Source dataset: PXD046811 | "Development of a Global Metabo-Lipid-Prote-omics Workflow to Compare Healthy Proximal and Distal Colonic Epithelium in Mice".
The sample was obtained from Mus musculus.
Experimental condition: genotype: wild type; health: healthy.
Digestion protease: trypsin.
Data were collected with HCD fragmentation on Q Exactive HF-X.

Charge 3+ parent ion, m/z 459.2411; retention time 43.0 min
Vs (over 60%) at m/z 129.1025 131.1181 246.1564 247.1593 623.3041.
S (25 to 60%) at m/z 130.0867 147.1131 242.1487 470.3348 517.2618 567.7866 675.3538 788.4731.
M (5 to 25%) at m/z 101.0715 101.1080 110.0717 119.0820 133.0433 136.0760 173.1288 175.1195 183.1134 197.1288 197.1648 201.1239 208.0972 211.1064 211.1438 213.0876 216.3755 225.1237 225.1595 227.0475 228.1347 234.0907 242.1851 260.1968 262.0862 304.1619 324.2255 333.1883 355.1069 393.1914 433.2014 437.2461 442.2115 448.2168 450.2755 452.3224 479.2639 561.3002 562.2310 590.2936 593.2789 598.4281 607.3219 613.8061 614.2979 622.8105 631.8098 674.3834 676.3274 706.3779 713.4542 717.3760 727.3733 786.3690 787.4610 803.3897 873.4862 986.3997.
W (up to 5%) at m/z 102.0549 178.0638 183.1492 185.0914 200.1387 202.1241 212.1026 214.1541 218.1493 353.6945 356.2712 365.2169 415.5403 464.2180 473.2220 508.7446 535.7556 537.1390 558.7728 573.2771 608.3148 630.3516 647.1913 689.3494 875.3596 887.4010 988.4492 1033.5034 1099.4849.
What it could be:
1. LQTC[Carbamidomethyl]C[Carbamidomethyl]DKPLLK, probability 0.99
Modified residues: carbamidomethylation on C4 and carbamidomethylation on C5
Chemical formula: C58H102N16O18S2
Calculated mass: 1374.6999 Da
Error: +1.1 ppm
Explained intensity: 41%
Taxon: Mus musculus
Neutral mass: 1374.701 Da
Stretches of unproven order: P8-L9
Identified fragments: 129.10 [y1-H2O]; 623.30 [y10-NH3 2+]; 567.79 [y9 2+]; 147.11 [y1]; 242.15 [b2]; 130.09 [y1-NH3]; 470.33 [y4]; 517.26 [y8 2+]; 873.49 [y7]; 225.12 [b2-NH3]; 622.81 [y10-H2O 2+]; 260.20 [y2]; 598.43 [y5]; 133.04 [C(cam) immonium]; 713.45 [y6]; 242.19 [y2-H2O]; 101.07 [Q immonium]; 452.32 [y4-H2O]; 437.25 [y7 2+]; 101.11 [K immonium]; 324.23 [int. PLL]; 631.81 [y10 2+]; 986.40 [b8-NH3]; 214.15 [a2]; 537.14 [int. TC[Carbamidomethyl]C[Carbamidomethyl]D]; 508.74 [y8-NH3 2+]; 1099.48 [b9-NH3]